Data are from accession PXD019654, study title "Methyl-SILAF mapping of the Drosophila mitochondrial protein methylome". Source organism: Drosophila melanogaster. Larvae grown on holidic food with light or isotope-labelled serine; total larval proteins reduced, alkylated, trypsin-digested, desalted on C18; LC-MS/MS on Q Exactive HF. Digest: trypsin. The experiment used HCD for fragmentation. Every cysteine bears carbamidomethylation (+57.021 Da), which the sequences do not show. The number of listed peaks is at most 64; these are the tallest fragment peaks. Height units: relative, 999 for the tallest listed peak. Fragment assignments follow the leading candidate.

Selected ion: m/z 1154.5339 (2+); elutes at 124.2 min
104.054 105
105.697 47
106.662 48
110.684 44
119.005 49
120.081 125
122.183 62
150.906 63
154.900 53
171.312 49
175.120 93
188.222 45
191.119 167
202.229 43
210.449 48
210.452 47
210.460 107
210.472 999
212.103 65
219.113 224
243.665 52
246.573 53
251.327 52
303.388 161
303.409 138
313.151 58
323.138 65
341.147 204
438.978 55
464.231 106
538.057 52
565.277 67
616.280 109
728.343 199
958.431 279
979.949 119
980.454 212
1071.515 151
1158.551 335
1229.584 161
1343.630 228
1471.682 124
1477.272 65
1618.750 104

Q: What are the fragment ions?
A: 175.120 y1; 464.231 y4; 565.277 y5; 728.343 y6; 958.431 y8; 1071.515 y9; 1158.551 y10; 1229.584 y11; 1343.630 y12; 1471.682 y13; 1618.750 y14; 979.949 y18^2; 219.113 b2; 191.119 a2; 212.103 internal-PGG; 341.147 internal-PGGE; 104.054 imm M; 120.081 imm F; 980.454 y18^2 13C

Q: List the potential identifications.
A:
1. AFMPGGEFQNASITEYTSAMR, probability 90%

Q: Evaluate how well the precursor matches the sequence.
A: m/z calculated: 1154.5223. Resulting error: +10.1 ppm.

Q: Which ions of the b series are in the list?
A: b2.

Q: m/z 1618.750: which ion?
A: m/z 1618.750 corresponds to y14, i.e. the last 14 residues (FQNASITEYTSAMR), charge 1+.